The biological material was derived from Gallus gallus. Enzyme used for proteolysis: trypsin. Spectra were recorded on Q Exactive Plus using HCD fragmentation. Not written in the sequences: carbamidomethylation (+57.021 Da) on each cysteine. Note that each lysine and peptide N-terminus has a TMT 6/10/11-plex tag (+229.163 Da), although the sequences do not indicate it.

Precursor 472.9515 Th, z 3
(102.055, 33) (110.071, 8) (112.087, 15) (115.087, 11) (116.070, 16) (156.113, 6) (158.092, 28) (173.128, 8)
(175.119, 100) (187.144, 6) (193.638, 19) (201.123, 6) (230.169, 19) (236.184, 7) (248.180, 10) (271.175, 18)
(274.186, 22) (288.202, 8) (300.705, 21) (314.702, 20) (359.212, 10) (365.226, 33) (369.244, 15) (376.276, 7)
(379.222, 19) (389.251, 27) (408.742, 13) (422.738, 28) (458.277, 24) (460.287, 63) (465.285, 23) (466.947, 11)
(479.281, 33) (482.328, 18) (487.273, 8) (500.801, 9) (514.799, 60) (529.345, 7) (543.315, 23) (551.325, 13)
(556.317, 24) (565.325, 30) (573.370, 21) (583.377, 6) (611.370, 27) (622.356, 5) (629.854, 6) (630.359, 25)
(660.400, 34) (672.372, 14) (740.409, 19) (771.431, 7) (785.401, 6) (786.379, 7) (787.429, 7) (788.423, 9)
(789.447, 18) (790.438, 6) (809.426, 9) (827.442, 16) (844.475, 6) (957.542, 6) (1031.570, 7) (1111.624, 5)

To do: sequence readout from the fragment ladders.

Precursor: m/z 472.9515; charge: 3+; neutral mass: 1415.833 Da.

Start at 19.018 (water plus a proton) and follow the y series from the C-terminus:
y1 175.119: +156.101 = R
y2 288.202: +113.083 = L/I
y3 389.251: +101.049 = T
y4 460.287: +71.036 = A
y5 573.370: +113.083 = L/I
y6 660.400: +87.030 = S
y7 789.447: +129.047 = E
y9 1031.570: +242.123 = a gap that fits E + L/I (order open)
How far from the last y ion to MH+? 385.27 = R with the terminal +229.16

b ions read from the N-terminal end; the starting point is a proton (1.007):
b? 844.475: +843.468 = unidentified residues
b? 957.542: +113.067 = L/I

These steps get as far as R[242.123]ESLATLR, leaving the gaps open. Any L could be I.

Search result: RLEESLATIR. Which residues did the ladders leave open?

242.123: LE, 242.127 by calculation
The peptide's calculated mass is 1415.830 Da.

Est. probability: 0.99
Fragment assignments: 175.119 is y1, 460.287 is y4, 514.799 is b7^2, 660.400 is y6, 479.281 is b6^2, 102.055 is Imm-E, 565.325 is b8^2, 158.092 is y1-NH3, 422.738 is b5^2, 611.370 is b3-NH3, 389.251 is y3, 556.317 is b8-H2O^2, 573.370 is y5, 314.702 is b3^2, 193.638 is b1^2, 379.222 is b4^2, 230.169 is whole tag, 740.409 is b4-NH3, 789.447 is y7, 482.328 is b2-NH3, 271.175 is y2-NH3, 827.442 is b5-NH3, 112.087 is Imm-R-NH3, 466.947 is parent-H2O^3, 173.128 is int. SL-CO, 288.202 is y2, 1031.570 is y9, 771.431 is y7-H2O, 844.475 is b5, 957.542 is b6, 201.123 is int. SL, 1111.624 is b8-H2O